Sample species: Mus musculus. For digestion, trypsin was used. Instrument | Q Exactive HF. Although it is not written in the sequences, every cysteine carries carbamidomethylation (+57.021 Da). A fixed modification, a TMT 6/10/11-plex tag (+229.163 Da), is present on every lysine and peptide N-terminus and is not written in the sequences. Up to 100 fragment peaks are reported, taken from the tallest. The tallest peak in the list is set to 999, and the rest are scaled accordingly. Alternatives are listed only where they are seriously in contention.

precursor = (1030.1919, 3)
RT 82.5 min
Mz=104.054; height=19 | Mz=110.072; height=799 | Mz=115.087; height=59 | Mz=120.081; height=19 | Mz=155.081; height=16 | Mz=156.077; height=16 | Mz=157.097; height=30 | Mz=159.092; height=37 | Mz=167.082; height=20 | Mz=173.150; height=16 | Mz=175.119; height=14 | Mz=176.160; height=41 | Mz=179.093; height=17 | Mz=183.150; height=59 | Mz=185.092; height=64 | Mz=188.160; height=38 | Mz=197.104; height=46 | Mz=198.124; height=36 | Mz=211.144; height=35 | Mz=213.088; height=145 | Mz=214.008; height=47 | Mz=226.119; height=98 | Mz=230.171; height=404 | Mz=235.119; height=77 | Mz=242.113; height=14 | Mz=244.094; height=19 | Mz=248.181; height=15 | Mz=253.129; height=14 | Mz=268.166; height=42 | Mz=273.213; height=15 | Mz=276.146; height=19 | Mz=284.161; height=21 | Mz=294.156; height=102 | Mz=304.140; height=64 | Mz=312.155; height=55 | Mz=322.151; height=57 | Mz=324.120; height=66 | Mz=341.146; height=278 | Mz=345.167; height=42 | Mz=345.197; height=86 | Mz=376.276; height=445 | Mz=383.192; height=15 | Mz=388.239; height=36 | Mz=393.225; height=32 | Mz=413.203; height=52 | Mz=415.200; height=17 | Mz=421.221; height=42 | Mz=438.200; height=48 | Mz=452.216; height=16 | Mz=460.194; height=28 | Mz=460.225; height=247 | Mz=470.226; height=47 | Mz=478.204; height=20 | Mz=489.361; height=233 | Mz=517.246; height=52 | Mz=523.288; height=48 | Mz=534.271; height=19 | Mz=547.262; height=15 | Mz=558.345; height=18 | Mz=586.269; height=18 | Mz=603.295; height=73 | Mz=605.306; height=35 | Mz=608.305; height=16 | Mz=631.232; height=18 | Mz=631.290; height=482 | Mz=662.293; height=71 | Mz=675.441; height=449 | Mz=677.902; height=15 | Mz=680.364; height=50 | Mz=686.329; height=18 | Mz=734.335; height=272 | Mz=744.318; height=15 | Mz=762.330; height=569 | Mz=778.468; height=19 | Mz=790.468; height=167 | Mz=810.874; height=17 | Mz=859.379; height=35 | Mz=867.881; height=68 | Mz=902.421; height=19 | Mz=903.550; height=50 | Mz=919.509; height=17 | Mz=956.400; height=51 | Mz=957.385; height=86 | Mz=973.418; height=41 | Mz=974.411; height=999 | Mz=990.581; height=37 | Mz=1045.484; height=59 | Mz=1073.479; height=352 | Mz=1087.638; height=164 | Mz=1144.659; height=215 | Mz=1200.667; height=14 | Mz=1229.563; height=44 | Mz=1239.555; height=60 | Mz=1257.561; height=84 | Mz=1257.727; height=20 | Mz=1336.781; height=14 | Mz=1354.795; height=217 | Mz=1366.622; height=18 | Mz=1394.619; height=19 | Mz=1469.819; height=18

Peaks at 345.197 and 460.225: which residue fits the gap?
Gap: 115.028 | Match: aspartate (D) | Residue mass: 115.027

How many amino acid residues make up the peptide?
It contains 24 residues.

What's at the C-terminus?
Lysine [K].

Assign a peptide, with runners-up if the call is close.
DDGNMPDVPSHPQDPLGPSLDWLK (0.99)

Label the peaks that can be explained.
104.05 (imm M), 110.07 (imm H), 155.08 (internal-GP), 157.10 (internal-PS-CO), 159.09 (imm W), 167.08 (internal-PS-H2O), 183.15 (internal-PL-CO), 185.09 (internal-PS), 198.12 (internal-PQ-CO), 211.14 (internal-PL), 213.09 (internal-PD), 226.12 (internal-PQ), 230.17 (whole tag), 235.12 (internal-HP), 242.11 (internal-GPS), 244.09 (internal-QD), 268.17 (internal-PLG), 284.16 (internal-VPS), 304.14 (internal-PSH-H2O), 312.16 (internal-PDV), 322.15 (internal-PSH), 341.15 (internal-PQD), 345.20 (b_1), 376.28 (y_1), 383.19 (internal-DPLG), 413.20 (internal-PSLD), 415.20 (internal-LDW), 421.22 (internal-VPSH), 438.20 (internal-PQDP), 460.23 (b_2), 478.20 (internal-HPQD), 489.36 (y_2), 517.25 (b_3), 547.26 (internal-PSHPQ), 603.30 (a_4), 608.31 (internal-PQDPLG), 631.29 (b_4), 662.29 (internal-PSHPQD), 675.44 (y_3), 677.90 (y_10++), 734.34 (a_5), 744.32 (b_5-H2O), 762.33 (b_5), 790.47 (y_4), 859.38 (b_6), 867.88 (b_14++), 903.55 (y_5), 956.40 (b_7-H2O), 957.39 (b_7-NH3), 974.41 (b_7), 990.58 (y_6), 1045.48 (a_8), 1073.48 (b_8), 1087.64 (y_7), 1144.66 (y_8), 1229.56 (a_10), 1239.56 (b_10-H2O), 1257.56 (b_10), 1336.78 (y_10-H2O), 1354.80 (y_10), 1366.62 (a_11), 1394.62 (b_11), 1469.82 (y_11)

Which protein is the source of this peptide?
NADH dehydrogenase [ubiquinone] 1 alpha subcomplex subunit 3 (Ndufa3, Q9CQ91), residues 59 to 82.

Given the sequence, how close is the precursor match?
The error is +5.2 ppm relative to the theoretical m/z of 1030.1865.